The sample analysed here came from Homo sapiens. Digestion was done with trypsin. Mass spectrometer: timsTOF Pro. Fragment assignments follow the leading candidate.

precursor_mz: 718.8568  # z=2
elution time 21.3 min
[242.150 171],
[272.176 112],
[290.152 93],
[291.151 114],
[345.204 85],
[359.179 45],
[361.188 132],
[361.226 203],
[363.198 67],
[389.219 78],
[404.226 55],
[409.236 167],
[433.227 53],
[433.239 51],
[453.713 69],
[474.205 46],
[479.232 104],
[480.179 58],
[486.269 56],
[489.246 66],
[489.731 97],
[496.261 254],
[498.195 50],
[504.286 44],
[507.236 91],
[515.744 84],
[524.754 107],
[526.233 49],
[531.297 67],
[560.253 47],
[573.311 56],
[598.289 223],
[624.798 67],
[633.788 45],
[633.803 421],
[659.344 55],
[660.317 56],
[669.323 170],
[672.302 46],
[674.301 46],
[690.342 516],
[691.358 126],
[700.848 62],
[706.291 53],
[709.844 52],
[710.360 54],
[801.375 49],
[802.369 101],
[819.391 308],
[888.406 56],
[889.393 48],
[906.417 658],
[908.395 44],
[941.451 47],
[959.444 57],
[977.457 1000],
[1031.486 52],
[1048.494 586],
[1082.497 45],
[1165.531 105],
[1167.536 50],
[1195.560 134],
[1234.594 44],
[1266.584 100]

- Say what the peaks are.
  977.457 = y9 | 906.417 = y8 | 1048.494 = y10 | 690.342 = y6 | 633.803 = y12++ | 819.391 = y7 | 496.261 = y4 | 598.289 = y11++ | 361.226 = a4 | 242.150 = b3 | 669.323 = y13++ | 409.236 = y3 | 1195.560 = y11 | 361.188 = internal-AAFA | 272.176 = y2 | 524.754 = y10++ | 1165.531 = b12 | 479.232 = y4-NH3 | 802.369 = y7-NH3 | 1266.584 = y12 | 290.152 = internal-AAF | 515.744 = y10-H2O++ | 389.219 = b4 | 453.713 = y8++ | 531.297 = b6 | 624.798 = y12-H2O++ | 959.444 = y9-H2O | 888.406 = y8-H2O | 660.317 = y13-H2O++ | 709.844 = precursor-H2O++ | 801.375 = y7-H2O | 889.393 = y8-NH3 | 941.451 = b10

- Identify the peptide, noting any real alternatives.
  VAAFAASEGHSHPR (99%)